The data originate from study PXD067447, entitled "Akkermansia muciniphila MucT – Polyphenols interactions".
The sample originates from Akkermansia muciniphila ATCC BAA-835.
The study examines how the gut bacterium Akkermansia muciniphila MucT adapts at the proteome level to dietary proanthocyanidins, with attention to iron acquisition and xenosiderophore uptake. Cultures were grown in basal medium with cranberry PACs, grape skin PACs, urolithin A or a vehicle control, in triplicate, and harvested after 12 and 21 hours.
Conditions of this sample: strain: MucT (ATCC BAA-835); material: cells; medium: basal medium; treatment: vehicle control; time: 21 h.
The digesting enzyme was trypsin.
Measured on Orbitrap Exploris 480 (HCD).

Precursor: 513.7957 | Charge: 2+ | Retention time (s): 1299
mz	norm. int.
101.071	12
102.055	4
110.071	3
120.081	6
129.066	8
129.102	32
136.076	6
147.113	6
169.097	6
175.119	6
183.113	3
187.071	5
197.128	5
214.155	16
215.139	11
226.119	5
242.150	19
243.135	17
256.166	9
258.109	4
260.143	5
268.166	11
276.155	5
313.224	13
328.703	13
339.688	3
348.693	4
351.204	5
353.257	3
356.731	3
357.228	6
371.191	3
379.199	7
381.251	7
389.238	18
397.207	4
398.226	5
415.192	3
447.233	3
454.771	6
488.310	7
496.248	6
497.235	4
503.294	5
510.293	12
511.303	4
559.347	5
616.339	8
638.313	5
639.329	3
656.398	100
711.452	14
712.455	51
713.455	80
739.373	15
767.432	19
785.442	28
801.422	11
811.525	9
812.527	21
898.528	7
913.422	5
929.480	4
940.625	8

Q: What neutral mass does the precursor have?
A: It comes to 1025.577 Da, via (m/z − 1.00728) × 2.

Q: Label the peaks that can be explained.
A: y1 147.113, y2 276.155, y3 389.238, y4 488.310, y5 559.347, y6 656.398, y6++ 328.703, y7 785.442, y8 898.528, b2 129.066, b3 242.150, b4 371.191, y1-H2O 129.102, y7-H2O 767.432, a2 101.071, a3 214.155, int. PAV 268.166, int. PAVL 381.251, int. EPAV 397.207, int. PAVLE 510.293, immonium E 102.055

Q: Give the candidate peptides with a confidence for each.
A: GAIEPAVLEK (prob. 99%)

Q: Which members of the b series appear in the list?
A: b2, b3 and b4.

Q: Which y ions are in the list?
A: y1, y2, y3, y4, y5, y6, y7 and y8.